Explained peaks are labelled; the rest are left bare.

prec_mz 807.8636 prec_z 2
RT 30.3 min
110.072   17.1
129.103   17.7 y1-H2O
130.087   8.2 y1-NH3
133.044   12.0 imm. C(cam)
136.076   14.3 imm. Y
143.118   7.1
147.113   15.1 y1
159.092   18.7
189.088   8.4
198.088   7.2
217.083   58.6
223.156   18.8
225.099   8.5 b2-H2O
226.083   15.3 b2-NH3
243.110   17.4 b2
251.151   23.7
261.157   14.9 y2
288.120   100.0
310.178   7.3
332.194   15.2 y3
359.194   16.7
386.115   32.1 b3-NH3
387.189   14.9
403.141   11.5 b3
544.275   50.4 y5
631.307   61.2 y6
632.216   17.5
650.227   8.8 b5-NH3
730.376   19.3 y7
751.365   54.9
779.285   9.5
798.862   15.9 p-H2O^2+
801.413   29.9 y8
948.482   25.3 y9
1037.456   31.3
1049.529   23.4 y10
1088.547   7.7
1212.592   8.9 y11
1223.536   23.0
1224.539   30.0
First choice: QNC(+57.02)YTFAVSPDANK, 99%
Mass error: -1.1 ppm | Precursor neutral mass: 1613.713 Da | Order not shown by the fragments: Q1-N2, P10-D11

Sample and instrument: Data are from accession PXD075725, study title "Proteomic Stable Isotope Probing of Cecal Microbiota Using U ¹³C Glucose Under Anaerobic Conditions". Conditions of this sample: organism: mouse cecal microbiota; treatment: 100% U-13C glucose labelling; medium: deoxygenated M9 medium with 0.3 g/L sodium thioglycolate; setting: anaerobic incubation. The proteins underwent trypsin digestion. Precursors were fragmented using HCD; instrument: Orbitrap Fusion Lumos.